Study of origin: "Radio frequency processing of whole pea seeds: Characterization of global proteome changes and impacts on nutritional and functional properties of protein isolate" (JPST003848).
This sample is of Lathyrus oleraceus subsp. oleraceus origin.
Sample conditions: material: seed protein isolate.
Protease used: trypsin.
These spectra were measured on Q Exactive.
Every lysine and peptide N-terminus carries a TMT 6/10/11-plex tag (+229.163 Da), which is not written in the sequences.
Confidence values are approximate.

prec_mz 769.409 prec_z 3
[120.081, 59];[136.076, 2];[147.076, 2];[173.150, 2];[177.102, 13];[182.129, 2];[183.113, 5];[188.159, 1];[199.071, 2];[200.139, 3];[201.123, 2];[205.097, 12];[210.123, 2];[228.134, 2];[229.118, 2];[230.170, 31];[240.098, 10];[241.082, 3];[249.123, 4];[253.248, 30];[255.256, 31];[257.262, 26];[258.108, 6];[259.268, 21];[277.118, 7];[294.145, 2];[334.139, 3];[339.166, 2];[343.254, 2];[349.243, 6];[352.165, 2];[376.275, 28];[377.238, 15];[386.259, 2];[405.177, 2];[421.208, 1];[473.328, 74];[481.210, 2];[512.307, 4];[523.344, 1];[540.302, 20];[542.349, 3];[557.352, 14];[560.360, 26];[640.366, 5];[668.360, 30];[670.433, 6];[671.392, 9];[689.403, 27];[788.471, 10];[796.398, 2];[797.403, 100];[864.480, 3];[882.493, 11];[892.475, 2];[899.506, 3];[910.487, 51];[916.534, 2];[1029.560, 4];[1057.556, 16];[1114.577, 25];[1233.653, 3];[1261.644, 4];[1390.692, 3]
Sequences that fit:
  FYQEIFGFEQVESPK: 0.99
Share of listed intensity explained: 80%
Bond coverage: 14 of 14
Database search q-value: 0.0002
Taxon: Pisum sativum
Order taken from the database: none
Annotation: 120.081: imm(F); 136.076: imm(Y); 177.102: int(FG-CO); 200.139: int(QV-CO); 201.123: int(VE-CO); 205.097: int(FG); 228.134: int(QV); 229.118: int(VE); 230.170: tag ion; 240.098: int(QE-H2O); 249.123: int(FE-CO); 258.108: int(QE); 277.118: int(FE); 334.139: int(GFE); 349.243: a(1); 352.165: int(FGF); 376.275: y(1); 377.238: b(1); 405.177: int(FEQ); 473.328: y(2); 481.210: int(FGFE); 512.307: a(2); 540.302: b(2); 542.349: y(3)-H2O; 560.360: y(3); 640.366: a(3); 668.360: b(3); 671.392: y(4)-H2O; 689.403: y(4); 788.471: y(5); 797.403: b(4); 882.493: a(5); 892.475: b(5)-H2O; 899.506: y(6)-NH3; 910.487: b(5); 916.534: y(6); 1029.560: a(6); 1057.556: b(6); 1114.577: b(7); 1233.653: a(8); 1261.644: b(8); 1390.692: b(9)